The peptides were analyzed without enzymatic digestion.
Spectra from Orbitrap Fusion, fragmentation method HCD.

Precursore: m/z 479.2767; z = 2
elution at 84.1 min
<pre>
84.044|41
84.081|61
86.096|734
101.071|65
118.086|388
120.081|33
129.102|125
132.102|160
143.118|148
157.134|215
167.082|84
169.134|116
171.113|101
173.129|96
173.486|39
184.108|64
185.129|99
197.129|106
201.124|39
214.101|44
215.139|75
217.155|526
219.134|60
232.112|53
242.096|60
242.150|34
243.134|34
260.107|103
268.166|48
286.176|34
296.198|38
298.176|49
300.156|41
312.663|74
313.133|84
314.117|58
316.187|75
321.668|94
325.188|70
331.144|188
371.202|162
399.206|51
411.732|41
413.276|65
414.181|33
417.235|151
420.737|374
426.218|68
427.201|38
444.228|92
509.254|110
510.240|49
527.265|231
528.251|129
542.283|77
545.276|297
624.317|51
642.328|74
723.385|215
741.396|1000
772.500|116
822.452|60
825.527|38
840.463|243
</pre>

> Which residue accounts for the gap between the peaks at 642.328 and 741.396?
The match is valine (V): gap 99.068, residue mass 99.068.

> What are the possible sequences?
QMALTPVVV
Certainty: 99%

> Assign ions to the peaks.
y1 118.086
y2 217.155
y4 413.276
b2 260.107
b3 331.144
b4 444.228
b5 545.276
b6 642.328
b7 741.396
b8 840.463
b2-18 242.096
b3-18 313.133
b3-17 314.117
b4-18 426.218
b4-17 427.201
b5-18 527.265
b5-17 528.251
b6-18 624.317
b7-18 723.385
b8-18 822.452
a1 101.071
a2 232.112
int. AL-28 157.134
int. PV-28 169.134
int. AL 185.129
int. PV 197.129
int. LT 215.139
int. ALT-18 268.166
int. ALT 286.176
int. PVV 296.198
int. TPV 298.176
imm. Q-17 84.044
imm. L/I 86.096

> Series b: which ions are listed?
b2, b3, b4, b5, b6, b7 and b8.